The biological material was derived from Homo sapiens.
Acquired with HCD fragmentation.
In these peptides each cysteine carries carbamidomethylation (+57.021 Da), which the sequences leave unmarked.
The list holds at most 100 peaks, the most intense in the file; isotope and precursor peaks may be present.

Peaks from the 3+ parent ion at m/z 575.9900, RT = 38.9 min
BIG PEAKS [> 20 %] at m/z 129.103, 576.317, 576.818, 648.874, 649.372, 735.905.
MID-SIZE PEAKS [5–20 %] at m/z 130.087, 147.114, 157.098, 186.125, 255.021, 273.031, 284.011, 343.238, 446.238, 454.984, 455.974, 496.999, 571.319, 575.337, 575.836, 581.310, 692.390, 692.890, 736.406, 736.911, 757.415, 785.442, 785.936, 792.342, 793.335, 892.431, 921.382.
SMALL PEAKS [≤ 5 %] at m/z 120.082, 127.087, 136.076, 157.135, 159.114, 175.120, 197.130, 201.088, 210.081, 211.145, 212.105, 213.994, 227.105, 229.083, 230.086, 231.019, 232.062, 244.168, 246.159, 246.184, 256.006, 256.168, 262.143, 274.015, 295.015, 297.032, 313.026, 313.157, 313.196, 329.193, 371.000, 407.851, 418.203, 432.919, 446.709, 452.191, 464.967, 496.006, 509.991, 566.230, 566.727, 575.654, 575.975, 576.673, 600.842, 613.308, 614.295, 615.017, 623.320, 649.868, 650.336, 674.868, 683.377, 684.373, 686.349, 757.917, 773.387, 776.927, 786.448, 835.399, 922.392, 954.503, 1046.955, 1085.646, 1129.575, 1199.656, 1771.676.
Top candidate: GVVSSPNSTSRPTLPVK 0.99
PTMs: none
Elemental formula: C74H128N22O25
Theoretical neutral mass: 1724.9421 Da
Matched intensity: 36%
Protein match: SUZ RNA-binding domain-containing (SZRD1, Q7Z422)
Marked peaks:
- 129.10: a2
- 130.09: y1-NH3
- 147.11: y1
- 157.10: b2
- 197.13: PV internal
- 211.15: LP internal
- 212.11: PN internal
- 246.18: y2
- 256.17: b3
- 343.24: y3
- 623.32: b7-H2O
- 648.87: y12²⁺
- 649.37: y12²⁺ isotope
- 649.87: y12²⁺ 2nd isotope
- 692.39: y13²⁺
- 692.89: y13²⁺ isotope
- 735.91: y14²⁺
- 736.41: y14²⁺ isotope
- 736.91: y14²⁺ 2nd isotope
- 776.93: y15-NH3²⁺
- 785.44: y15²⁺
- 1085.65: y10